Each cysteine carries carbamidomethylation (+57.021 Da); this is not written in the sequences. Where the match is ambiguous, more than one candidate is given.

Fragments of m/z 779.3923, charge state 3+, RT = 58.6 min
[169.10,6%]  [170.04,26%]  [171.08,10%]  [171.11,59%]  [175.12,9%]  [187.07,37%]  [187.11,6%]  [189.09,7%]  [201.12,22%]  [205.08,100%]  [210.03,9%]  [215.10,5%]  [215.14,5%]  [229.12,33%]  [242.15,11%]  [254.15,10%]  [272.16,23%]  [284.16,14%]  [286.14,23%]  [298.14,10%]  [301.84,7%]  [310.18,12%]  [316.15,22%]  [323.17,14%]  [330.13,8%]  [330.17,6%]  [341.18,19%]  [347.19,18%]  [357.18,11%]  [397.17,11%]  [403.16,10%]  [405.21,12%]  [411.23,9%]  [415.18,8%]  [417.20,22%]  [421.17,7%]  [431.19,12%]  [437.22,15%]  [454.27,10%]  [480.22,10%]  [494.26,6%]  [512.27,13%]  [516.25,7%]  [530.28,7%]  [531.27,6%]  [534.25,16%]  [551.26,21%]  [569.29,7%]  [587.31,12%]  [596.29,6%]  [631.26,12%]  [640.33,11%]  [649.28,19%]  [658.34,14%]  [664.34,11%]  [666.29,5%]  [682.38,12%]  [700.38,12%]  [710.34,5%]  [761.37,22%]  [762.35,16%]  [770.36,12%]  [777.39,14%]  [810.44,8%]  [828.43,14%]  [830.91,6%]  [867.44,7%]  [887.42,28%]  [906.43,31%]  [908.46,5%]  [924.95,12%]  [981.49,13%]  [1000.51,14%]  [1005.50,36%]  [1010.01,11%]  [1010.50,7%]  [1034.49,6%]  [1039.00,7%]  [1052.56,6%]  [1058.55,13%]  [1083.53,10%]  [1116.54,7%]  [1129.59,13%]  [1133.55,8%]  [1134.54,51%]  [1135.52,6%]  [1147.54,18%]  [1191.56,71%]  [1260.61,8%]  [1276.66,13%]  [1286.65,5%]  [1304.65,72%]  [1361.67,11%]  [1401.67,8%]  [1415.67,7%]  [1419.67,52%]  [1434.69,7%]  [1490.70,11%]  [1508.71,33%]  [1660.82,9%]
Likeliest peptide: GITSLDLQPGEKHEVEVEGLDA
Match confidence: 0.90
Mass error: +0.3 ppm | Intensity explained: 32% | Backbone bonds with an ion: 9 of 21 | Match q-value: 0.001 | Specificity: one end was not made by the enzyme
Ions assigned:
205.08,y_2
1508.71,y_14
1083.53,y_20²⁺
171.11,b_2
272.16,b_3
587.31,b_6
700.38,b_7
828.43,b_8
867.44,b_16²⁺
981.49,b_18²⁺
1010.01,b_19²⁺
187.07,y_2-H2O
357.18,y_4-H2O
1490.70,y_14-H2O
254.15,b_3-H2O
341.18,b_4-H2O
454.27,b_5-H2O
569.29,b_6-H2O
682.38,b_7-H2O
810.44,b_8-H2O
908.46,b_9-NH3
286.14,int. VEG
298.14,int. SLD-H2O
316.15,int. SLD
415.18,int. EVEG
417.20,int. TSLD

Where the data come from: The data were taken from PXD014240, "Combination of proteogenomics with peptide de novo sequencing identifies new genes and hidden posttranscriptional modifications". Sample: Sordaria macrospora. The sample: strain: R19027 (wild type); genotype: wild type; genome: PRJNA391581; material: mycelium; time: 7 days; medium: BMM liquid medium; method: trypsin digestion, pH 8. Digestion enzyme: trypsin.